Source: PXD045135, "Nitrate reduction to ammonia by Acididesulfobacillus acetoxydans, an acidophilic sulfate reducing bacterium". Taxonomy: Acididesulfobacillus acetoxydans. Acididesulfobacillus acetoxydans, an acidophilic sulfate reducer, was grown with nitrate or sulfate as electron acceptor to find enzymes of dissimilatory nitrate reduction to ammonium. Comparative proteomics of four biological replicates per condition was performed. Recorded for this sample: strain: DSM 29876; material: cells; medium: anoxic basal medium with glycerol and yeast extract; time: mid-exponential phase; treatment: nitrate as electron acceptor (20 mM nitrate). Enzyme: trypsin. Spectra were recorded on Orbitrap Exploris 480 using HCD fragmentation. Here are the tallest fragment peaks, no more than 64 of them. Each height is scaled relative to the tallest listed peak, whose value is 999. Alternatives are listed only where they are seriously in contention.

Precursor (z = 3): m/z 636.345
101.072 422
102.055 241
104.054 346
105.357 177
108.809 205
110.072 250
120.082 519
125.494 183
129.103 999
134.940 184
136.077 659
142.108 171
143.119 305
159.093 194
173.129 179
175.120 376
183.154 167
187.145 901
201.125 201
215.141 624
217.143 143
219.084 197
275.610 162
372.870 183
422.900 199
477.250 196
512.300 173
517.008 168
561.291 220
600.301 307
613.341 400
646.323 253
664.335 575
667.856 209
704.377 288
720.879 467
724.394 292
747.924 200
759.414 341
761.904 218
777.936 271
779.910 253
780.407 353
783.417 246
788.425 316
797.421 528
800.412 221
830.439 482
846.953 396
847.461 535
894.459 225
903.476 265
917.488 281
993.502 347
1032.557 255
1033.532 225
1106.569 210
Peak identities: [(175.120, "y1+"), (903.476, "y8+"), (1032.557, "y9+"), (704.377, "y12++"), (761.904, "y13++"), (797.421, "y14++"), (846.953, "y15++"), (215.141, "b2+"), (788.425, "y14-H2O++"), (187.145, "a2+"), (102.055, "imm(E)"), (136.077, "imm(Y)"), (847.461, "y15++ isotope")]
Best match: TLVADYLVEKALETGER - 90%
Monoisotopic mass: 1906.0048 Da | Matched intensity: 31% | Bond coverage: 7 of 16 | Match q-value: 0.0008 | Neutral mass: 1906.013 Da | Residues whose order the peaks leave open: T1-L2, Y6-V8, K10-E16